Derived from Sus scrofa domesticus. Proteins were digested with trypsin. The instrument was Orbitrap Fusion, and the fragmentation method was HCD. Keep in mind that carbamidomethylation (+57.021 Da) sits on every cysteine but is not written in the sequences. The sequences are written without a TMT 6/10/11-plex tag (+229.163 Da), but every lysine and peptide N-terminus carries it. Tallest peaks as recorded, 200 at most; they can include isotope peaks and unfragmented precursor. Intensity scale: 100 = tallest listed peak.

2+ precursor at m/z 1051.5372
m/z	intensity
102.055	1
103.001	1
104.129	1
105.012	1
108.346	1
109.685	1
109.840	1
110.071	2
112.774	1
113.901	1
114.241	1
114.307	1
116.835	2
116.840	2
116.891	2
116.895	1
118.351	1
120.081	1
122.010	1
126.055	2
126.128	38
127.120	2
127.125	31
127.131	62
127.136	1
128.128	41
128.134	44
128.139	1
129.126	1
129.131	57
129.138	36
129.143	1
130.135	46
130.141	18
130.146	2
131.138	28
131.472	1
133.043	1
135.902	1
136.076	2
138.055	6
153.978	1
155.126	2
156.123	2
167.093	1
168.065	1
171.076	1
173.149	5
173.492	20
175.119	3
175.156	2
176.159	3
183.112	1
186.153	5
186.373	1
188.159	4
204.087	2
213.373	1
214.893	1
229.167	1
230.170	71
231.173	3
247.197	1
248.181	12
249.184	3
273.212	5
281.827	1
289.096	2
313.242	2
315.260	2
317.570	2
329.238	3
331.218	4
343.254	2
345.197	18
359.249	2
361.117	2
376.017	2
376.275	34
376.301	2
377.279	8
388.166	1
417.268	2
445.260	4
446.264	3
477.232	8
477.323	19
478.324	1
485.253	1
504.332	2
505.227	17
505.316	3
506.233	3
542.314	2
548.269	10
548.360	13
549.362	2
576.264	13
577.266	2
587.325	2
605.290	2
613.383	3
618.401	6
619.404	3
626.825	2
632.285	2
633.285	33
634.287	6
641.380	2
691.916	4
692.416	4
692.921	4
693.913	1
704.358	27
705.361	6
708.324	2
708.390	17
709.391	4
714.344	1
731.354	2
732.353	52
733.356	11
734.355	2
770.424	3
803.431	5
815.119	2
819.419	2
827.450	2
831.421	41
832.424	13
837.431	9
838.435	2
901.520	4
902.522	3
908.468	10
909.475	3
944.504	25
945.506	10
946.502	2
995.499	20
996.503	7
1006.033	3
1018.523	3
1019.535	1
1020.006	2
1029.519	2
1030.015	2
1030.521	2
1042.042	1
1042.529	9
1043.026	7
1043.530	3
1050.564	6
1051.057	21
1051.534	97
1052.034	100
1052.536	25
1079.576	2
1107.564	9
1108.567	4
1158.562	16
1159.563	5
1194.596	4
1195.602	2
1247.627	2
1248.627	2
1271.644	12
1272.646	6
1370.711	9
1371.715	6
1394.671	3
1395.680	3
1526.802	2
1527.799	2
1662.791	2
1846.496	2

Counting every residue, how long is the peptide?
15 residues long.

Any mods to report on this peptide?
No reportable modification.

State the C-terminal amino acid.
Residue: lysine (K).

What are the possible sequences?
DCAGVVLYSAECATK
How sure: high, 99%

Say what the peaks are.
102.055 = Imm-E, 126.128 = reporter, 127.120 = reporter, 127.125 = reporter, 127.131 = reporter, 127.136 = reporter, 128.128 = reporter, 128.134 = reporter, 128.139 = reporter, 129.126 = reporter, 129.131 = reporter, 129.138 = reporter, 129.143 = reporter, 130.135 = reporter, 130.141 = reporter, 130.146 = reporter, 131.138 = reporter, 133.043 = Imm-C(cam), 136.076 = Imm-Y, 230.170 = cleaved tag, 231.173 = cleaved tag isotope, 289.096 = CAG internal, 345.197 = b1, 359.249 = y1-NH3, 361.117 = AEC internal, 376.275 = y1, 377.279 = y1 isotope, 388.166 = CAGV internal, 477.232 = a2, 477.323 = y2, 478.324 = y2 isotope, 505.227 = b2, 506.233 = b2 isotope, 548.269 = a3, 548.360 = y3, 549.362 = y3 isotope, 576.264 = b3, 577.266 = b3 isotope, 605.290 = a4, 633.285 = b4, 634.287 = b4 isotope, 704.358 = a5, 705.361 = a5 isotope, 708.390 = y4, 709.391 = y4 isotope, 714.344 = b5-H2O, 732.353 = b5, 733.356 = b5 isotope, 734.355 = b5 2nd isotope, 803.431 = a6, 819.419 = y5-H2O, 831.421 = b6, 832.424 = b6 isotope, 837.431 = y5, 838.435 = y5 isotope, 908.468 = y6, 909.475 = y6 isotope, 944.504 = b7, 945.506 = b7 isotope, 946.502 = b7 2nd isotope, 995.499 = y7, 996.503 = y7 isotope, 1042.529 = precursor-H2O^2, 1043.026 = precursor-H2O^2 isotope, 1043.530 = precursor-H2O^2 2nd isotope, 1051.534 = precursor^2, 1052.034 = precursor^2 isotope, 1052.536 = precursor^2 2nd isotope, 1079.576 = a8, 1107.564 = b8, 1108.567 = b8 isotope, 1158.562 = y8, 1159.563 = y8 isotope, 1194.596 = b9, 1195.602 = b9 isotope, 1247.627 = b10-H2O, 1248.627 = b10-H2O isotope, 1271.644 = y9, 1272.646 = y9 isotope, 1370.711 = y10, 1371.715 = y10 isotope, 1394.671 = b11, 1395.680 = b11 isotope, 1526.802 = y12, 1527.799 = y12 isotope

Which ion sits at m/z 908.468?
m/z 908.468 corresponds to y6, i.e. the last 6 residues (AECATK), charge 1+.